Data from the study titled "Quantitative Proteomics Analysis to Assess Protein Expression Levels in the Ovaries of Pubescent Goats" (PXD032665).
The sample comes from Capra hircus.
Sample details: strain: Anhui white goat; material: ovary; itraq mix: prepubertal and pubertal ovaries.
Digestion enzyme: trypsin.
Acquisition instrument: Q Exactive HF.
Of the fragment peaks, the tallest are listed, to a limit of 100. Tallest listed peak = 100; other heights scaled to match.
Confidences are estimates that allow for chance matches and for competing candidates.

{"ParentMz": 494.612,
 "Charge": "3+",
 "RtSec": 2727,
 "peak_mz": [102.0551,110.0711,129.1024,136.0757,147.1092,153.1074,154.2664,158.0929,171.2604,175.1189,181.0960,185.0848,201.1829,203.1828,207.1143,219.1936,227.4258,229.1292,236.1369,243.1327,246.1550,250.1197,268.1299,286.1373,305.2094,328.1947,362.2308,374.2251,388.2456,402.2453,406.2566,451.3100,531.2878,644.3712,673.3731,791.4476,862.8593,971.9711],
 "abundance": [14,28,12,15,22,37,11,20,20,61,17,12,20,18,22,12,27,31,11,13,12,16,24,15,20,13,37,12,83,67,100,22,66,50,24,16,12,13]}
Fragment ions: 175.1189 = y1+ +R, 246.1550 = y2+ +A, 402.2453 = y4+ +GV, 531.2878 = y5+ +E, 644.3712 = y6+ +L, 791.4476 = y7+ +F, 406.2566 = b1+ +[iTRAQ8plex]-T, 158.0929 = y1-NH3+, 229.1292 = y2-NH3+, 328.1947 = y3-NH3+, 243.1327 = int LE, 268.1299 = int PTS-H2O, 286.1373 = int PTS, 102.0551 = immonium E, 305.2094 = tag ion
ID: [iTRAQ8plex]-TPTSFLEGVAR
Assignment confidence: 99%
Intensity explained: 51% | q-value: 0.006 | Protein match: NADH dehydrogenase [ubiquinone] 1 alpha subcomplex subunit 11 (NDUFA11, A0A452FHJ1) | Location: 45-55 | Residues whose order the peaks leave open: P2-S4, G8-V9